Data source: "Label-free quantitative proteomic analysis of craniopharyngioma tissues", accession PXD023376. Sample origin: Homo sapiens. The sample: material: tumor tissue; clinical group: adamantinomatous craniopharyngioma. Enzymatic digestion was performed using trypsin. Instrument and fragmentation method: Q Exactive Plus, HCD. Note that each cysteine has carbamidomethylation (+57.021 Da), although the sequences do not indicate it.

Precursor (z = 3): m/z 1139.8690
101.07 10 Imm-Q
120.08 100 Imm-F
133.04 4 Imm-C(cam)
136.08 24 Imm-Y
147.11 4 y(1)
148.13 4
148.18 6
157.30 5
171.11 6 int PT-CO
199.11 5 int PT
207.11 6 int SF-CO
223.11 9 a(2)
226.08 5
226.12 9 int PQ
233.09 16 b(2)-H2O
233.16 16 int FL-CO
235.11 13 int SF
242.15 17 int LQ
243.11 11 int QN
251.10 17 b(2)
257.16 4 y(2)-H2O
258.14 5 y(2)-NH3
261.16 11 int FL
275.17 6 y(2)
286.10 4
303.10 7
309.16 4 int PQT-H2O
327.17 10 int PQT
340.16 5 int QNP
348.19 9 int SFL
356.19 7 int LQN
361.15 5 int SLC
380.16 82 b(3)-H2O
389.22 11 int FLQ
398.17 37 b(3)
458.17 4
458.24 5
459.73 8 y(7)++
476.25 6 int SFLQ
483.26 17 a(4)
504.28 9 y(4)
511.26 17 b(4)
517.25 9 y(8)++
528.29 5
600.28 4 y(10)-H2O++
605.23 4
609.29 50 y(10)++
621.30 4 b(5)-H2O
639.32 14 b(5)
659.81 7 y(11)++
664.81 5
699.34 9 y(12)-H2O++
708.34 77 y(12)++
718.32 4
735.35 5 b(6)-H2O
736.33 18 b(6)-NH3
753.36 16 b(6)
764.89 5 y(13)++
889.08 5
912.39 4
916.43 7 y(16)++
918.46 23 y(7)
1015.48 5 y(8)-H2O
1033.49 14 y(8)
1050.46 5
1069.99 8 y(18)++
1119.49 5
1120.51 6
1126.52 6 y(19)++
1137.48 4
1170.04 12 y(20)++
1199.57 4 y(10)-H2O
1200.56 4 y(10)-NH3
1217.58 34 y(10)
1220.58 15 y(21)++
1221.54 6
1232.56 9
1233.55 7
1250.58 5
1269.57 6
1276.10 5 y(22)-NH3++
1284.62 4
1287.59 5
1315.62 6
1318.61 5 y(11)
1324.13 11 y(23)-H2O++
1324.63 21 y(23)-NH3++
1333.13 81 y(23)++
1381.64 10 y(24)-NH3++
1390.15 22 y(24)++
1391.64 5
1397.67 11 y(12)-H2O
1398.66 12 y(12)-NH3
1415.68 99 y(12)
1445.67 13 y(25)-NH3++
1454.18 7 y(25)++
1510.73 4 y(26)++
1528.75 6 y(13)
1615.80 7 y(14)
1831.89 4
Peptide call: YSFLQNPQTSLCFSESIPTPSN[Deamidated]REETQQK
Assignment confidence: 0.99
Close rivals: none in contention
Modifications: deamidation on N22; Elemental formula: C147H225N39O53S; Error: +0.6 ppm; Share of listed intensity explained: 89%; Bond coverage: 20 of 28; Organism: Homo sapiens